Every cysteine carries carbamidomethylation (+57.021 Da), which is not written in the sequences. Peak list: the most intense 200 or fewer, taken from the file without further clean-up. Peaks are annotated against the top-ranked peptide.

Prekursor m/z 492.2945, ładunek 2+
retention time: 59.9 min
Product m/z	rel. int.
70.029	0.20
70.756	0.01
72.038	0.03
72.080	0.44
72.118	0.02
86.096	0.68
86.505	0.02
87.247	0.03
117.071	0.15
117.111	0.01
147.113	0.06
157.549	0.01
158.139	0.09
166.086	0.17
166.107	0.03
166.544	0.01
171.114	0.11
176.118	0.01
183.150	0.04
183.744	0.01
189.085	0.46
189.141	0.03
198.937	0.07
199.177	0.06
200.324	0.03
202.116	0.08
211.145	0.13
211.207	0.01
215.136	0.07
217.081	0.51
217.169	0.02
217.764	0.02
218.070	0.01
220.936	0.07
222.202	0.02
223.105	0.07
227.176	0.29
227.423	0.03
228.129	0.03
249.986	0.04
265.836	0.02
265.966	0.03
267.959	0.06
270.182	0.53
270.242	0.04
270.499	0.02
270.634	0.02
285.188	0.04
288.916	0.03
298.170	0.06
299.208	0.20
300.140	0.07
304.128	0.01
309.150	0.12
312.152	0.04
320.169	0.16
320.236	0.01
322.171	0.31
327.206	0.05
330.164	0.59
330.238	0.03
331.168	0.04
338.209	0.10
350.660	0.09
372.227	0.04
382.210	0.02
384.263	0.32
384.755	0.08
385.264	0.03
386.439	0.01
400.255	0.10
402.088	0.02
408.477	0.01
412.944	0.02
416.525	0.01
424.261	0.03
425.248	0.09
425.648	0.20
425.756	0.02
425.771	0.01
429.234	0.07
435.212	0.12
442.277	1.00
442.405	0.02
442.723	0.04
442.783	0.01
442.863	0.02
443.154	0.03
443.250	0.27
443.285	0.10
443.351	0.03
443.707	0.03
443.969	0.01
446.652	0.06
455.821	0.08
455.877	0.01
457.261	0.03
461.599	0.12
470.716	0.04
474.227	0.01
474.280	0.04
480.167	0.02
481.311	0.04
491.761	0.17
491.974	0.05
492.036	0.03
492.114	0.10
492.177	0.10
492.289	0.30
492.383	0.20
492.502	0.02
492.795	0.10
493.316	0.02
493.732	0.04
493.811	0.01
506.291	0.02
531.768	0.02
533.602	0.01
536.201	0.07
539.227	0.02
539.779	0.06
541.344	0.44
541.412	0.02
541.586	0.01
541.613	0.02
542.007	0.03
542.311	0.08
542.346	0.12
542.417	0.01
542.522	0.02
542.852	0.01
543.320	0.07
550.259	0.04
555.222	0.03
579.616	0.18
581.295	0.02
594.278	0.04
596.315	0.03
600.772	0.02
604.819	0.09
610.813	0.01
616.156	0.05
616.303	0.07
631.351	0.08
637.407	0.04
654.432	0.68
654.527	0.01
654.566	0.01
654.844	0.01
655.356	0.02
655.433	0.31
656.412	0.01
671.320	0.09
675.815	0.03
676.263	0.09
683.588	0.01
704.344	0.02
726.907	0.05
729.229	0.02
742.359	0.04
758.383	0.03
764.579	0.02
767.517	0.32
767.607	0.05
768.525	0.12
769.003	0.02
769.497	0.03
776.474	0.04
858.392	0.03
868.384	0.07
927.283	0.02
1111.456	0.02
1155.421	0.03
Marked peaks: 442.277 y(4), 541.344 y(5) +V, 654.432 y(6) +I, 767.517 y(7) +I, 384.263 y(7)++, 217.081 b(2) +SE, 330.164 b(3) +I, 443.250 b(4) +I, 542.311 b(5) +V, 425.248 y(4)-NH3, 637.407 y(6)-NH3, 312.152 b(3)-H2O, 189.085 a(2), 171.114 LG internal, 183.150 PL-CO internal, 211.145 PL internal, 227.176 II internal, 72.080 imm(V), 86.096 imm(L/I), 331.168 b(3) 13C, 768.525 y(7) 13C
Peptide call: SEIIVPLGR [probable, 90%]
Precursor mass error: -6.8 ppm; Intensity explained: 44%; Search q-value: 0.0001; From protein: histidine kinase (oye2, I3R4V4); Location: 786-794; Organism: Haloferax mediterranei; Order not fixed by the main ion series: S1-E2, P6-R9

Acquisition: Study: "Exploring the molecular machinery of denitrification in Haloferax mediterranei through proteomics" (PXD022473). The analysed material came from Haloferax mediterranei ATCC 33500. Sample details: strain: R-4 (ATCC 33500); material: membrane fraction (detergent micelles); genotype: wild type; treatment: anaerobic with 50 mM nitrate (denitrifying); time: 6 days anaerobic incubation; medium: 20% salt water with 0.5% yeast extract; extract: Triton X-100 solubilised membrane proteins; method: reversed-phase peptide LC, positive ESI QTOF, Auto MS/MS. Proteolytic enzyme: trypsin. Fragmentation: CID.